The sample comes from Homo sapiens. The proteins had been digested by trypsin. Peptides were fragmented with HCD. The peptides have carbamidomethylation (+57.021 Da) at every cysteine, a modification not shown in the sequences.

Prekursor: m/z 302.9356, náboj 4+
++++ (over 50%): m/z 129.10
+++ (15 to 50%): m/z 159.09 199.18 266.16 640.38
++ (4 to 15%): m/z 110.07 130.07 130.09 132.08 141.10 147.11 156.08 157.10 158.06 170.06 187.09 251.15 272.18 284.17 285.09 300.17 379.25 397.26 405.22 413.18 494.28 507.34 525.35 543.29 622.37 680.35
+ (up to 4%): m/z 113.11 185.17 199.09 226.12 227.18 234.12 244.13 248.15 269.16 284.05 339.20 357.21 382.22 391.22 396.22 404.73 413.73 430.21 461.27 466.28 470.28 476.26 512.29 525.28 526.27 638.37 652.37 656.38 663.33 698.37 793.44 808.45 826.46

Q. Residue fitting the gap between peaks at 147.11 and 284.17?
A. Observed 137.06, residue mass 137.06, matched to histidine (H).

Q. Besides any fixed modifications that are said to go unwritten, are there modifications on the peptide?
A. No.

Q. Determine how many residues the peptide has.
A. Residues: 10.

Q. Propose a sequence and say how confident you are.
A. GVLLWDKIHK [secure, 99%]

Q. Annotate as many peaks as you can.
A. [(147.11, "y1 +K"), (284.17, "y2 +H"), (397.26, "y3 +I"), (525.35, "y4 +K"), (640.38, "y5 +D"), (826.46, "y6 +W"), (413.73, "y6++"), (470.28, "y7++ +L"), (157.10, "b2 +GV"), (130.09, "y1-NH3"), (266.16, "y2-H2O"), (379.25, "y3-H2O"), (507.34, "y4-H2O"), (622.37, "y5-H2O"), (808.45, "y6-H2O"), (404.73, "y6-H2O++"), (405.22, "y6-NH3++"), (461.27, "y7-H2O++"), (129.10, "a2"), (199.18, "int. LL-CO"), (227.18, "int. LL"), (244.13, "int. DK"), (251.15, "int. IH"), (272.18, "int. LW-CO"), (300.17, "int. LW"), (357.21, "int. DKI"), (430.21, "int. WDK"), (494.28, "int. DKIH"), (543.29, "int. LWDK"), (110.07, "imm H"), (159.09, "imm W")]

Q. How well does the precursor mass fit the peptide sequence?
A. Referenced to the computed m/z of 302.9342, the error is +4.6 ppm.

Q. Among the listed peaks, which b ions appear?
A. b2.